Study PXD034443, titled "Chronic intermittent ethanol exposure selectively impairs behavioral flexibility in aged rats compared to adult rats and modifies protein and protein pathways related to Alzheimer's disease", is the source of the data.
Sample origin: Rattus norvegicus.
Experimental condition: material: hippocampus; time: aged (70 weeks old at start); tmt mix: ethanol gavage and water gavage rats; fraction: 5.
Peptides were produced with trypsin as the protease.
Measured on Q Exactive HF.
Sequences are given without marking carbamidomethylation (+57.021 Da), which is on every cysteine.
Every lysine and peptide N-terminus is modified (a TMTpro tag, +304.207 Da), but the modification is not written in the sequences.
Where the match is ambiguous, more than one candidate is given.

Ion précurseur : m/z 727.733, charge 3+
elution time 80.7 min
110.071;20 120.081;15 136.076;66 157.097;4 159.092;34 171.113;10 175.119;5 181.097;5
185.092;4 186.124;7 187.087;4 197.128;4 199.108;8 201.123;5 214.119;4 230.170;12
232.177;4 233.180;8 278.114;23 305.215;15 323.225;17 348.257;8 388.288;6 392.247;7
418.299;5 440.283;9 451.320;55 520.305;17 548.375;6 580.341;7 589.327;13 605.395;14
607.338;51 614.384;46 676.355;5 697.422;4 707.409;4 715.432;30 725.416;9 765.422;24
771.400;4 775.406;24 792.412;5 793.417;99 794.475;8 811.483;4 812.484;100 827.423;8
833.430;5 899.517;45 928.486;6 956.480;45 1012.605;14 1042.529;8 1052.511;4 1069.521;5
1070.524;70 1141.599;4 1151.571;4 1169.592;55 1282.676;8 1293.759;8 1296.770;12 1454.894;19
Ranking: {"SQSWYNVLSPTYK": "confident"}
Explained intensity: 80%
Bond coverage: 12 of 12
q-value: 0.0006
Peak identities: 812.484: y4, 793.417: b4, 1070.524: b6, 136.076: imm Y, 1169.592: b7, 451.320: y1, 607.338: b3, 614.384: y2, 899.517: y5, 956.480: b5, 159.092: imm W, 715.432: y3, 775.406: b4-18, 765.422: a4, 278.114: int(YN), 520.305: b2, 305.215: cleaved tag, 1012.605: y6, 589.327: b3-18, 171.113: int(PT-28), 199.108: int(PT), 1042.529: a6, 794.475: y4-18, 1282.676: b8, 186.124: int(NV-28), 392.247: b1, 928.486: a5, 201.123: int(LS), 181.097: int(PT-18), 1141.599: a7, 185.092: int(SP), 697.422: y3-18, 1052.511: b6-18, 157.097: int(SP-28), 214.119: int(NV)